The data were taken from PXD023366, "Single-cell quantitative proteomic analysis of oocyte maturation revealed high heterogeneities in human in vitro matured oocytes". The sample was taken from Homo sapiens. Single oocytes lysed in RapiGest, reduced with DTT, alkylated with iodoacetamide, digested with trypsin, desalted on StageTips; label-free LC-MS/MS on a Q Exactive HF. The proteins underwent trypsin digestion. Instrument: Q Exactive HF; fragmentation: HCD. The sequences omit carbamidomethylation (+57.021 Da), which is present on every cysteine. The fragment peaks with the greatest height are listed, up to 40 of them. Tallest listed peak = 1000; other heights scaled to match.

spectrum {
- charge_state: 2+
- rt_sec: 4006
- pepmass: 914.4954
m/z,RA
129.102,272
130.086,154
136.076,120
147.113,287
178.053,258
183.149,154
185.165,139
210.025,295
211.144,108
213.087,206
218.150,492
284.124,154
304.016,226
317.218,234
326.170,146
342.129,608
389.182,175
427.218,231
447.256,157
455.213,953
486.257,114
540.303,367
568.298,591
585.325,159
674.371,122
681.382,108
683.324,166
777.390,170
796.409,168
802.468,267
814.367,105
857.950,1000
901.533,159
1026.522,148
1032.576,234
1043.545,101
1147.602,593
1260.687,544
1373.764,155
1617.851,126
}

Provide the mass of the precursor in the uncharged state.
The value is 1826.976 Da, the product of (m/z − 1.00728) and 2.

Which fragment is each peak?
y1-H2O 129.10, y1-NH3 130.09, y1 147.11, a2 183.15, b2 211.14, internal-PD 213.09, y2 218.15, y3 317.22, b3 326.17, internal-PDE 342.13, a4 427.22, b4 455.21, internal-VKEE 486.26, a5 540.30, b5 568.30, y6 674.37, b6 681.38, internal-PDEIID 683.32, b7 796.41, y7 802.47, y15²⁺ 857.95, y8 901.53, b9 1026.52, y9 1032.58, y10 1147.60, y11 1260.69, y12 1373.76, y14 1617.85

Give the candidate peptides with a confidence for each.
IPDEIIDMVKEEVVAK
Confidence: near certain